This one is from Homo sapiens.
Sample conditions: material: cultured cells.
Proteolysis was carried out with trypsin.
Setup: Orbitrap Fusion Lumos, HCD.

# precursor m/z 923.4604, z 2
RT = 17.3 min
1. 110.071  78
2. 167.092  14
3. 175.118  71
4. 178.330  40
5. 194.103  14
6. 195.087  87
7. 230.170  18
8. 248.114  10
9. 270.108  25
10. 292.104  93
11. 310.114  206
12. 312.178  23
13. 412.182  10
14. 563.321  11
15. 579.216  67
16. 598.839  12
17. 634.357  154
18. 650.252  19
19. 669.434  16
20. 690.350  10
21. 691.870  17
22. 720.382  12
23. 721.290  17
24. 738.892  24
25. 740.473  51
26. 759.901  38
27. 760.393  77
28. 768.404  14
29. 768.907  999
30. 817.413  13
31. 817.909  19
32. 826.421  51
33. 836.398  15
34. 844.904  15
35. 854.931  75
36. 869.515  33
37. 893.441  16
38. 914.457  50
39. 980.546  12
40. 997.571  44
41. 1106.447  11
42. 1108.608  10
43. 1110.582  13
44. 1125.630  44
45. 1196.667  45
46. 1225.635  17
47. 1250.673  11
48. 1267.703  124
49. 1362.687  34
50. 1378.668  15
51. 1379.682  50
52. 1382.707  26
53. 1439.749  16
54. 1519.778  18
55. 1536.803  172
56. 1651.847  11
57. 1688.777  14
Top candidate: HGDPGDAAQQEAK(+229.16)HR - 99%
Modified residues: a TMT 6/10/11-plex tag on K13
Molecular formula: C73[13C]4H121N26[15N]O26
Error: -1.0 ppm
Species: Homo sapiens
Assignments:
| m/z | ion |
|---|---|
| 110.071 | immonium H |
| 167.092 | a2 |
| 175.118 | y1 |
| 195.087 | b2 |
| 230.170 | tag ion |
| 270.108 | internal GDP |
| 292.104 | b3-H2O |
| 310.114 | b3 |
| 312.178 | y2 |
| 412.182 | internal PGDAA |
| 563.321 | y7²⁺ |
| 579.216 | b6 |
| 598.839 | y8²⁺ |
| 634.357 | y9²⁺ |
| 650.252 | b7 |
| 669.434 | y3 |
| 691.870 | y10²⁺ |
| 720.382 | y11²⁺ |
| 721.290 | b8 |
| 740.473 | y4 |
| 759.901 | y12-H2O²⁺ |
| 760.393 | y12-NH3²⁺ |
| 768.907 | y12²⁺ |
| 817.413 | y13-H2O²⁺ |
| 817.909 | y13-NH3²⁺ |
| 826.421 | y13²⁺ |
| 836.398 | b14²⁺ |
| 854.931 | y14²⁺ |
| 869.515 | y5 |
| 914.457 | parent-H2O²⁺ |
| 980.546 | y6-NH3 |
| 997.571 | y6 |
| 1106.447 | b11 |
| 1108.608 | y7-NH3 |
| 1125.630 | y7 |
| 1196.667 | y8 |
| 1250.673 | y9-NH3 |
| 1267.703 | y9 |
| 1439.749 | y11 |
| 1519.778 | y12-NH3 |
| 1536.803 | y12 |
| 1651.847 | y13 |